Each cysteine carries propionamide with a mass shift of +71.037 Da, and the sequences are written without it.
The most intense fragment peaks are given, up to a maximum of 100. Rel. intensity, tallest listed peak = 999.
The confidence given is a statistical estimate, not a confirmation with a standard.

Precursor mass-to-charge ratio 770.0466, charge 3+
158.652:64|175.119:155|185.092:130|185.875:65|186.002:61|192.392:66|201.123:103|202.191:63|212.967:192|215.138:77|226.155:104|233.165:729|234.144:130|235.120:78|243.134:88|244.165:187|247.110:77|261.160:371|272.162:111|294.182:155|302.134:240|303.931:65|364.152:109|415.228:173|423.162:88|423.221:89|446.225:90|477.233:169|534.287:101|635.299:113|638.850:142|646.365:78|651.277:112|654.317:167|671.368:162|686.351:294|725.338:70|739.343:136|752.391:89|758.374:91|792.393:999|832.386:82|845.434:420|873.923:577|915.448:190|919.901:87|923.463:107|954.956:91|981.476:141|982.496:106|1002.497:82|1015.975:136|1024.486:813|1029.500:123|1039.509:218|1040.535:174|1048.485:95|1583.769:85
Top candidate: FLSDVYPDGFKGHPLTETER, confident, 99%
Mods: none | Mass error: +0.4 ppm | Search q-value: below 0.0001 | Protein: Propionyl-CoA carboxylase alpha chain, mitochondrial (PCCA, A0A3Q1LYL5) | Position in protein: 503-522 | Species: Bos taurus | Precursor neutral mass: 2307.118 Da
Fragment matches:
ion	m/z
y1	175.119
internal-LS	201.123
internal-LT	215.138
a2	233.165
internal-HP	235.120
b2	261.160
internal-SDV	302.134
y7²⁺	423.221
y5	635.299
y17³⁺	654.317
y12²⁺	686.351
b6	725.338
y14²⁺	792.393
y7	845.434
y15²⁺	873.923
y16²⁺	923.463
y8	982.496
y18-NH3²⁺	1015.975
y18²⁺	1024.486
y9	1039.509
y14	1583.769

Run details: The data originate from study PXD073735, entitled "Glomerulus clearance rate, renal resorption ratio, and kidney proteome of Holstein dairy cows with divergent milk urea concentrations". Species sampled: Bos taurus. Recorded for this sample: strain: German Holstein; material: kidney cortex and medulla; medium: total mixed ration, 15% crude protein. Enzymatic digestion was performed using trypsin. MS instrument: Q Exactive HF.